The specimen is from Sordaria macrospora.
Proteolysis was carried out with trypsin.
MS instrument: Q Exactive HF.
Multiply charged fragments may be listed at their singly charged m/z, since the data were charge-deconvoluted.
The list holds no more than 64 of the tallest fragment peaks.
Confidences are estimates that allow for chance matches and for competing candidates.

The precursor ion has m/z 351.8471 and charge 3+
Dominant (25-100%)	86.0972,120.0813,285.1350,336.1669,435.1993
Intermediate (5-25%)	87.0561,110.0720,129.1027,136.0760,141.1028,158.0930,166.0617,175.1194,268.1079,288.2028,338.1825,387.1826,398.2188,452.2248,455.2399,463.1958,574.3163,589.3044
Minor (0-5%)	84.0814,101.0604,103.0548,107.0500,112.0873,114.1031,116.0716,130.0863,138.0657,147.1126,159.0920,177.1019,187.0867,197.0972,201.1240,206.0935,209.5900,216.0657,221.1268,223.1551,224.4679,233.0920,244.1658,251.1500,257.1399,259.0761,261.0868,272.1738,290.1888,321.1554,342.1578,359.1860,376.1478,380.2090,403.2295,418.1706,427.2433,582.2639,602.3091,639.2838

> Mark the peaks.
86.0972: imm L/I, 87.0561: imm N, 110.0720: imm H, 112.0873: imm R-17, 120.0813: imm F, 136.0760: imm Y, 158.0930: y1-17, 175.1194: y1, 223.1551: int(HI-28), 251.1500: int(HI), 257.1399: a2, 285.1350: b2, 321.1554: y2-17, 338.1825: y2, 380.2090: b3-18, 398.2188: b3, 427.2433: a4, 435.1993: y3-17, 452.2248: y3, 455.2399: b4, 574.3163: a5, 582.2639: y4-17, 602.3091: b5, 639.2838: y5-17

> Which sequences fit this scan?
1. FHIGFNYR, 0.99